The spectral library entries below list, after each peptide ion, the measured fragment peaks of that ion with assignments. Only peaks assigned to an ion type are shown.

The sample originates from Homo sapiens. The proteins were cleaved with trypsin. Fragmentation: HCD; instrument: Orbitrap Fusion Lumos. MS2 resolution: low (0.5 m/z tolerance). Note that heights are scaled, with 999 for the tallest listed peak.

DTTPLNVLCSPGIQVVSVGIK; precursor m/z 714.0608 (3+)
189.06 153 a2
199.02 281 b2-H2O
217.07 148 b2
242.13 235 y2-H2O
299.14 163 y3-H2O
300.07 397 b3-H2O
317.17 210 y3
503.31 482 y5
548.96 999 y11^2
583.30 152 y12-H2O^2
592.42 276 y12^2
602.42 735 y6
603.43 208 y6 13C
642.15 150 b6
701.44 845 y7
702.41 241 y7 13C
724.38 186 b7-NH3
741.34 328 b7
829.46 768 y8
830.49 315 y8 13C
912.22 143 y18^2
942.45 195 y9
999.58 270 y10
1000.60 147 y10 13C
1096.67 500 y11
1097.73 247 y11 13C
1183.66 212 y12
1286.69 476 y13
1287.68 152 y13 13C
Probability: 99%

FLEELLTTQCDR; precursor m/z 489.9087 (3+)
175.07 491 y1
233.19 999 a2
243.11 315 b2-H2O
261.13 523 b2
311.74 218 y5^2
372.12 610 b3-H2O
390.18 294 b3
393.13 584 y3
503.16 198 y4-H2O
519.20 424 b4
520.30 120 b4 13C
521.24 960 y4
522.18 195 y4 13C
622.23 846 y5
623.22 247 y5 13C
632.30 333 b5
723.27 922 y6
724.26 248 y6 13C
836.34 121 y7
Probability: 99%